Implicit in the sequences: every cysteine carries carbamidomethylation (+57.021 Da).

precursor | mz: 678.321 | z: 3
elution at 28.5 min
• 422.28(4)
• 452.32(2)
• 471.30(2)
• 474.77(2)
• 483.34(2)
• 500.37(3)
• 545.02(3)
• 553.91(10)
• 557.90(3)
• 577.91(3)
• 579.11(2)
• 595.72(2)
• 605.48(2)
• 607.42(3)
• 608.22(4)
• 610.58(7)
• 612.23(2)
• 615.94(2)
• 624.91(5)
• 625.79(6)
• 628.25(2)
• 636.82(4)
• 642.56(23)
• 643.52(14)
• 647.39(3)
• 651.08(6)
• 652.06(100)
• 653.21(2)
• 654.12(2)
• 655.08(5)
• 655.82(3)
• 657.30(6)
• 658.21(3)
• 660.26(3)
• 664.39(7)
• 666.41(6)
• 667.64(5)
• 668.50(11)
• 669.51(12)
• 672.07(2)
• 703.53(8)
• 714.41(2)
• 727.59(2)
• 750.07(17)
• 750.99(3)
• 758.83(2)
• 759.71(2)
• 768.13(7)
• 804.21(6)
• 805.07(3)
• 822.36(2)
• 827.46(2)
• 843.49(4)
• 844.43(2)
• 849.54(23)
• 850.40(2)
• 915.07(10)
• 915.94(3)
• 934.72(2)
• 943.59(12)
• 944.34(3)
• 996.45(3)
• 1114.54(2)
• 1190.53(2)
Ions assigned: 843.49 -> y8, 655.08 -> y13^2+, 703.53 -> y14^2+, 849.54 -> y16^2+, 915.07 -> y17^2+, 943.59 -> y18^2+, 628.25 -> b5, 1190.53 -> b11, 844.43 -> y8 13C
Top hit: FGMYEPIHGSAPDIAGQDK
P(correct): 99%
Monoisotopic mass: 2031.9360 Da
Matched intensity: 17%
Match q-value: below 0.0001
Source protein: 3-isopropylmalate dehydrogenase (leuB, A0ABT5UT81)
Precursor neutral mass: 2031.941 Da
Order taken from the database: Y4-E5, I7-A11, P12-K19

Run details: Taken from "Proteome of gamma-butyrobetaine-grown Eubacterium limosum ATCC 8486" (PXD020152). Species sampled: Eubacterium limosum. Sample conditions: strain: ATCC 8486; genome: CP019962.1; material: cells; treatment: gamma-butyrobetaine as growth substrate; dose: 50 mM; medium: defined anaerobic low salt medium. The protease used was trypsin. Instrument | Orbitrap Fusion. Fragment tolerance: 0.5 m/z.